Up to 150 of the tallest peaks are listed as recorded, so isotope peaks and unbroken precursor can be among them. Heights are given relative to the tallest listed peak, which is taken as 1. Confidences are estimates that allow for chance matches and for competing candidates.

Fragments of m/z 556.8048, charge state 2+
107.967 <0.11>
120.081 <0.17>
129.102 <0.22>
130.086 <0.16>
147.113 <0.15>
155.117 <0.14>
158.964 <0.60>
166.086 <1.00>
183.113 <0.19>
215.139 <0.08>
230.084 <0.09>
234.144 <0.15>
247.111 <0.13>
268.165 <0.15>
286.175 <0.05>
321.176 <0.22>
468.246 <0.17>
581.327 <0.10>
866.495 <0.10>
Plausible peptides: {"VM[+15.9949]ATLLFSSK": 0.99}
Modified residues: oxidation on M2; Elemental formula: C50H85N11O15S; Theoretical neutral mass: 1111.5947 Da; Precursor error: +0.3 ppm; Matched intensity: 49%; Observed mass: 1111.595 Da
Fragment matches:
ion	m/z
imm. F	120.081
y1-H2O	129.102
y1-NH3	130.086
y1	147.113
b2-CH4SO	183.113
y2	234.144
b2	247.111
int(ATL-H2O)	268.165
int(ATL)	286.175
y3	321.176
y4	468.246
y5	581.327
y8	866.495

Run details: Origin (species): Rattus norvegicus. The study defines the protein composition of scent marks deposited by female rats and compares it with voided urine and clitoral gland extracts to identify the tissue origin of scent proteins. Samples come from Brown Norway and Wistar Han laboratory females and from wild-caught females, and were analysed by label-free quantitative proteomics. Experimental condition: method: nanoLC-MS/MS, data-dependent acquisition, label-free. The peptides come from proteins digested with trypsin.